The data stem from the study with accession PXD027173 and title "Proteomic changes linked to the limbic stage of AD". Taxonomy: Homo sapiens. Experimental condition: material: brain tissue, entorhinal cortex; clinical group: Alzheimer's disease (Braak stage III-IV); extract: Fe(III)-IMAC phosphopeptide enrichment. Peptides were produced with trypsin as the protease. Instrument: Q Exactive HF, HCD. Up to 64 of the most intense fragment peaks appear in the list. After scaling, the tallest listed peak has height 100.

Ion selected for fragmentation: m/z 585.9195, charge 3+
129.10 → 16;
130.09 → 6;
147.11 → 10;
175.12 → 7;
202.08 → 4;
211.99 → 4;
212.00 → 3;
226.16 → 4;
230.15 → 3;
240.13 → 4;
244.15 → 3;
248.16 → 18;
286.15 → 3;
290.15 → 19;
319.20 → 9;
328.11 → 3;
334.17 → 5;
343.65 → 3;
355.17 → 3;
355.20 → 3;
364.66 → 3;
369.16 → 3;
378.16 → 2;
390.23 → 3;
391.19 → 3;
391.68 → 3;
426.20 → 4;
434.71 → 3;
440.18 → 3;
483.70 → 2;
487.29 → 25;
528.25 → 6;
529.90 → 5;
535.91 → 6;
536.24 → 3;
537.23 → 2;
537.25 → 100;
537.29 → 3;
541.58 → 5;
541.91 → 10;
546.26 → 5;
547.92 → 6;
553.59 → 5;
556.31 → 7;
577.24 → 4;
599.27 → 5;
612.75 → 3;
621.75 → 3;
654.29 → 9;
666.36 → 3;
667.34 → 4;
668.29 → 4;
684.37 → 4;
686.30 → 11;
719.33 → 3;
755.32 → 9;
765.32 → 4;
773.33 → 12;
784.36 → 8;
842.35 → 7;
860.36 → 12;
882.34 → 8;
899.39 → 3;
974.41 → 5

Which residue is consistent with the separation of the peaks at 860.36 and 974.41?
Here the gap is 114.05, a match for asparagine (N) with its residue mass of 114.04.

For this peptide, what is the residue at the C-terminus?
K, that is, lysine.

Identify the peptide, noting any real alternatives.
KPEEDSSSNQS[Phospho]PAATK
Confidence: firm, 99%

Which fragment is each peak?
129.10 -> y1-H2O; 130.09 -> y1-NH3; 147.11 -> y1; 226.16 -> b2; 230.15 -> y2-H2O; 240.13 -> PAA internal; 244.15 -> y5++; 248.16 -> y2; 319.20 -> y3; 343.65 -> b6++; 355.20 -> b3; 378.16 -> b7-H2O++; 390.23 -> y4; 391.68 -> y7++; 440.18 -> y8-NH3++; 483.70 -> y9-NH3++; 487.29 -> y5; 556.31 -> y6-H3PO4; 599.27 -> b5; 654.29 -> y6; 668.29 -> b6-H2O; 684.37 -> y7-H3PO4; 686.30 -> b6; 755.32 -> b7-H2O; 765.32 -> y7-NH3; 773.33 -> b7; 842.35 -> b8-H2O; 860.36 -> b8; 974.41 -> b9

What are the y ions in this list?
y1, y2, y3, y4, y5, y6 and y7.

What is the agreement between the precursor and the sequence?
The mass error is +0.4 ppm, as the calculated m/z is 585.9193.